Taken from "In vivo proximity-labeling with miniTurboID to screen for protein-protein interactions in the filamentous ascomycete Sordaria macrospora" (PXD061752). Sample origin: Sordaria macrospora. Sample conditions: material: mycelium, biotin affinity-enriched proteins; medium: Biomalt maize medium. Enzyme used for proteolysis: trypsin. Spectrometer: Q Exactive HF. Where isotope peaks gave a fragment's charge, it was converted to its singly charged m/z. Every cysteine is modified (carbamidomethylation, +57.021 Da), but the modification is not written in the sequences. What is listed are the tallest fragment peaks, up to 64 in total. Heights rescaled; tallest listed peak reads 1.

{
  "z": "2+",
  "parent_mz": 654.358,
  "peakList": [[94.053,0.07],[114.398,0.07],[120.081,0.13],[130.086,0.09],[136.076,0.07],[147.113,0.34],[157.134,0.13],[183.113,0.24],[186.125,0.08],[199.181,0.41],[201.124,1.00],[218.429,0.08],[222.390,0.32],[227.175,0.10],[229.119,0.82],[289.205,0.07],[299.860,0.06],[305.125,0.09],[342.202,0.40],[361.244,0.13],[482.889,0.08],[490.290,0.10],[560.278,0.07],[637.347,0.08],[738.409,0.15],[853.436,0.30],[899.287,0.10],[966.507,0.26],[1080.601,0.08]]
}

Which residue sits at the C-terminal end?
That is lysine (K).

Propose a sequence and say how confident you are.
LDILDTFETIK (near certain)

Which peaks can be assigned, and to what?
120.081 is immonium F; 130.086 is y1-NH3; 147.113 is y1; 199.181 is internal IL-CO; 201.124 is a2; 227.175 is internal IL; 229.119 is b2; 342.202 is b3; 361.244 is y3; 490.290 is y4; 637.347 is y5; 738.409 is y6; 853.436 is y7; 966.507 is y8

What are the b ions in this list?
b2 and b3.

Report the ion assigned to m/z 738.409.
mz=738.409; ion=y6; description=the last 6 residues (TFETIK), charge 1+

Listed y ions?
y1, y3, y4, y5, y6, y7 and y8.

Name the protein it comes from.
Adenylosuccinate synthetase (SMACR_09309, A0A8S8ZKW7), residues 329 to 339.